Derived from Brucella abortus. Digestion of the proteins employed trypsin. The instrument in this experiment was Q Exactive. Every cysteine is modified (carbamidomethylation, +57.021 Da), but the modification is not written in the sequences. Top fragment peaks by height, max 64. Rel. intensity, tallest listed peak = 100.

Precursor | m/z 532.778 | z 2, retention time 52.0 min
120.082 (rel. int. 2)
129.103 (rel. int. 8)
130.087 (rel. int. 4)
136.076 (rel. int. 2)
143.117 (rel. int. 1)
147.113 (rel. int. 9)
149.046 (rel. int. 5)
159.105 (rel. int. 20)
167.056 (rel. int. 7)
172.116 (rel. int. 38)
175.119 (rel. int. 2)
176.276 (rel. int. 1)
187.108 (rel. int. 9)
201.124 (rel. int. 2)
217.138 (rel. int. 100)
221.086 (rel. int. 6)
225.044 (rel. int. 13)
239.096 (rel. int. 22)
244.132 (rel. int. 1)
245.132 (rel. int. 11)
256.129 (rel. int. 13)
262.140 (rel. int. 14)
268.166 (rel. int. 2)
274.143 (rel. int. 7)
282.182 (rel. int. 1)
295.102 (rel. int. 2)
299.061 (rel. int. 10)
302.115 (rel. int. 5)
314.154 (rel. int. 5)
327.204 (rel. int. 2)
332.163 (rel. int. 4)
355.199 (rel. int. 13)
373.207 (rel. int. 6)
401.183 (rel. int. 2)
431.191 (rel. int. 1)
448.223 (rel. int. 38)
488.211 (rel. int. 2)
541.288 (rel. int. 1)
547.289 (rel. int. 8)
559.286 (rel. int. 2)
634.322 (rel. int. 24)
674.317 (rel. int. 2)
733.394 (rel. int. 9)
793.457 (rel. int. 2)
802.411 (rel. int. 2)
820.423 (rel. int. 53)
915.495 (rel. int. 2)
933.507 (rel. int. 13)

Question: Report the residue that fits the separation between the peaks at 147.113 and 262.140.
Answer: The residue matching the gap of 115.027 is aspartate (D), residue mass 115.027.

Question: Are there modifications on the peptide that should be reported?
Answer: No modifications to list.

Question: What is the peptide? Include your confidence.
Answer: {"MLSVSVWDK": 0.99}

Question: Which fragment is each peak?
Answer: 129.103 y1-H2O, 130.087 y1-NH3, 147.113 y1, 187.108 int SV, 201.124 int LS, 217.138 a2, 244.132 y2-H2O, 245.132 b2, 256.129 int SVS-H2O, 262.140 y2, 274.143 int SVS, 302.115 int WD, 314.154 b3-H2O, 332.163 b3, 373.207 int SVSV, 401.183 int VWD, 431.191 y3-NH3, 448.223 y3, 547.289 y4, 634.322 y5, 733.394 y6, 802.411 y7-H2O, 820.423 y7, 915.495 y8-H2O, 933.507 y8

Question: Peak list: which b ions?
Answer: b2 and b3.

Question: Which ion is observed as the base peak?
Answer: The ion a2 gives the peak at m/z 217.138; it corresponds to the first 2 residues (ML), charge 1+, minus CO.